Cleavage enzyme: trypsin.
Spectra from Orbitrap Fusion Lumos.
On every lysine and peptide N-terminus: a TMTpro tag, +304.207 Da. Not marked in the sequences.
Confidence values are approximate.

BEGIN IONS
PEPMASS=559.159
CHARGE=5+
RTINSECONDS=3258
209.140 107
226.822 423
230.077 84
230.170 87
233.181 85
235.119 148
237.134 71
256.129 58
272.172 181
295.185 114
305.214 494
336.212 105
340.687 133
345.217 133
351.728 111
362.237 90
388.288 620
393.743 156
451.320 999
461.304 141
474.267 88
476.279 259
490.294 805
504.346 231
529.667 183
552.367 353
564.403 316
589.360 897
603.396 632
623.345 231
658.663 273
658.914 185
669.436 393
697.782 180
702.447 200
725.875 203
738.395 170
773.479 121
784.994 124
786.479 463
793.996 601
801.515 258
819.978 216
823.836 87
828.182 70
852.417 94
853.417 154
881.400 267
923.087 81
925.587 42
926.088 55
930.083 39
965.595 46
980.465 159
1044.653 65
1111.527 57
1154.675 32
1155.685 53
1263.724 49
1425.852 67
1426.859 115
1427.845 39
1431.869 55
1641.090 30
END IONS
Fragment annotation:
ion	m/z
y1 +K	451.320
y2 +T	552.367
y3^2+ +H	345.217
y4 +P	786.479
y4^2+	393.743
y9^2+	793.996
y9^3+	529.667
y13^5+	461.304
b1 +G	362.237
b2 +Q	490.294
b3 +V	589.360
b4 +L	702.447
b5 +A	773.479
b6^2+ +K	603.396
b11^3+	669.436
y3-18^2+	336.212
y9-18^2+	784.994
int(PH)	235.119
int(PGT)	256.129
int(AK)	504.346
int(PGTIK)	801.515
whole tag	305.214
First choice: GQVLAKPGTIKPHTK
Posterior probability: 99%
Mods: only the fixed ones
Precursor neutral mass: 2790.759 Da